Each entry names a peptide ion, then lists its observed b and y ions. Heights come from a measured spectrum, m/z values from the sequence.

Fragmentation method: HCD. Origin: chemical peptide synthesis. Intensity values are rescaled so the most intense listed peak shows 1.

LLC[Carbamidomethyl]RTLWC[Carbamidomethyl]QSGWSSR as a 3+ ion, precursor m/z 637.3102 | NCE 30
```
175.119	0.117 <y1>
227.175	0.137 <b2>
262.151	0.040 <y2>
349.183	0.188 <y3>
472.263	0.115 <b7++>
484.206	0.040 <y8++>
535.262	0.118 <y4>
543.307	0.037 <b4>
552.278	0.127 <b8++>
592.284	0.461 <y5>
644.355	0.116 <b5>
679.316	0.757 <y6>
757.439	0.365 <b6>
762.362	0.094 <y12++>
807.374	0.454 <y7>
842.378	1.000 <y13++>
898.920	0.253 <y14++>
943.518	0.371 <b7>
967.405	0.302 <y8>
1103.549	0.115 <b8>
1153.484	0.080 <y9>
```

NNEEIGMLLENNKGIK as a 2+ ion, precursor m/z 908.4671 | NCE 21
```
147.113	0.136 <y1>
229.093	0.136 <b2>
317.218	0.216 <y3>
358.136	0.176 <b3>
487.178	0.627 <b4>
600.262	0.437 <b5>
673.399	0.296 <y6>
729.903	0.171 <y13++>
794.424	0.650 <y14++>
802.442	0.477 <y7>
835.414	0.178 <b15++>
915.526	0.452 <y8>
1014.492	0.128 <b9>
1028.610	0.363 <y9>
1216.672	1.000 <y11>
1329.756	0.168 <y12>
1458.798	0.147 <y13>
```

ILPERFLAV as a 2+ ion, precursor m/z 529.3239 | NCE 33
```
118.086	0.094 <y1>
189.123	0.095 <y2>
227.175	0.150 <b2>
302.207	0.003 <y3>
324.228	0.001 <b3>
378.724	0.003 <b6++>
416.240	0.404 <y7++>
449.276	0.002 <y4>
472.782	0.009 <y8++>
605.377	0.059 <y5>
609.372	0.005 <b5>
734.420	0.072 <y6>
756.440	0.014 <b6>
831.472	1.000 <y7>
869.524	0.016 <b7>
940.561	0.011 <b8>
944.556	0.022 <y8>
```